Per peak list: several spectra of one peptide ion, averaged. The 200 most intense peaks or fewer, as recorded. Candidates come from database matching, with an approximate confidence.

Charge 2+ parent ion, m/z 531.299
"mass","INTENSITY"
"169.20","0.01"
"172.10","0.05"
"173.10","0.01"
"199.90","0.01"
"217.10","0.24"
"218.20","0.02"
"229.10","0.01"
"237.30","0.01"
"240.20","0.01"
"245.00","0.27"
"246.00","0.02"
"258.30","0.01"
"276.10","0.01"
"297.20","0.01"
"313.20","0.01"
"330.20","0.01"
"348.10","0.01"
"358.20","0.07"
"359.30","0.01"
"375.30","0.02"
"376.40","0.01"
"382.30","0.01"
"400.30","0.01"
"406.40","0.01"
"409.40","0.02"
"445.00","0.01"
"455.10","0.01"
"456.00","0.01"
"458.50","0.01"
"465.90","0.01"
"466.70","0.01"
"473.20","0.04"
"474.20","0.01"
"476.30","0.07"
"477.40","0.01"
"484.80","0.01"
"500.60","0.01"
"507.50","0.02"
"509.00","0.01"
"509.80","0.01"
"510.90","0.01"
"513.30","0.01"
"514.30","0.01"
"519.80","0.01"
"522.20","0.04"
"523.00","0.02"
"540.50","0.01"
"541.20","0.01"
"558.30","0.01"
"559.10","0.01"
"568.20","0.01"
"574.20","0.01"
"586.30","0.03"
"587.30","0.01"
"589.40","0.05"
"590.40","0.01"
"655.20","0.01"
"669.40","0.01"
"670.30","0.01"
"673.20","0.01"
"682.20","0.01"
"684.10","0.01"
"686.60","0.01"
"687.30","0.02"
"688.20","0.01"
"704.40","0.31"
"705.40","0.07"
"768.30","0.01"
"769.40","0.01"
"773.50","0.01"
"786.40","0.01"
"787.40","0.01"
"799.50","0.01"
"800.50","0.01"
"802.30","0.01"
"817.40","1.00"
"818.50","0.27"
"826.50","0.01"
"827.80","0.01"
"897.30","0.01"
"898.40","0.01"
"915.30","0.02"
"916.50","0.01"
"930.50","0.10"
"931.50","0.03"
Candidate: MLIDLTVEK
P(correct): 0.99
Chemical formula: C47H84N10O15S
Bonds covered: 6 of 8
Protein match: Apolipoprotein B (APOB, P11682)
Protein positions: 316-324
Labelled peaks: y7 817.40, y6 704.40, y7 13C 818.50, b2 245.00, a2 217.10, y8 930.50, y6 13C 705.40, y4 476.30, y5 589.40, p-H2O++ 522.20, b4 473.20, b5 586.30, y8 13C 931.50, y7++ 409.40, y3 375.30, y4 13C 477.40, y5 13C 590.40, b5 13C 587.30, b4 13C 474.20, y3 13C 376.40

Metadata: Origin (species): Gallus gallus. Acquired with CID fragmentation. Low-resolution MS/MS; allow 0.5 m/z on fragment masses.